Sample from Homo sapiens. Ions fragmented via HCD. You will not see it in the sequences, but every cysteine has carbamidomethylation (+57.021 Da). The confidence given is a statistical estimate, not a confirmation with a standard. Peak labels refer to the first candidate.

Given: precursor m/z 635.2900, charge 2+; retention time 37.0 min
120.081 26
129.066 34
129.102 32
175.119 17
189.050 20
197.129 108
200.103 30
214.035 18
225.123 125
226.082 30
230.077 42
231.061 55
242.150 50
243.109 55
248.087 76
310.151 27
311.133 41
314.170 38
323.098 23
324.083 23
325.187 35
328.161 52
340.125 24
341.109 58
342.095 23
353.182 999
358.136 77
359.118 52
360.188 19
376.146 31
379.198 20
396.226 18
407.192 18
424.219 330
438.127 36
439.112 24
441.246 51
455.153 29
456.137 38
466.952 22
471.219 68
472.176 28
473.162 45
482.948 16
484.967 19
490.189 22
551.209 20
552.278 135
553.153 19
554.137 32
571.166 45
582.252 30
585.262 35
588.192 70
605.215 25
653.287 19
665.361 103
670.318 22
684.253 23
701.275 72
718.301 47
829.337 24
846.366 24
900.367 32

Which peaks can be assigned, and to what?
248.087,y2
376.146,y3
490.189,y4
605.215,y5
718.301,y6
846.366,y7
225.123,b2
353.182,b3
424.219,b4
552.278,b5
665.361,b6
230.077,y2-H2O
231.061,y2-NH3
358.136,y3-H2O
359.118,y3-NH3
472.176,y4-H2O
473.162,y4-NH3
588.192,y5-NH3
701.275,y6-NH3
829.337,y7-NH3
900.367,y8-NH3
407.192,b4-NH3
197.129,a2
325.187,a3
396.226,a4
200.103,int(QA)
242.150,int(LQ)
243.109,int(NQ)
328.161,int(QAQ)
441.246,int(LQAQ)
471.219,int(QIDN)

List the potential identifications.
[-17.0265]-QLQAQIDNQND
Confidence: firm
Competing matches: none in contention

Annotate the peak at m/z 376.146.
Peak m/z 376.146 -> y3: the last 3 residues (QND), charge 1+.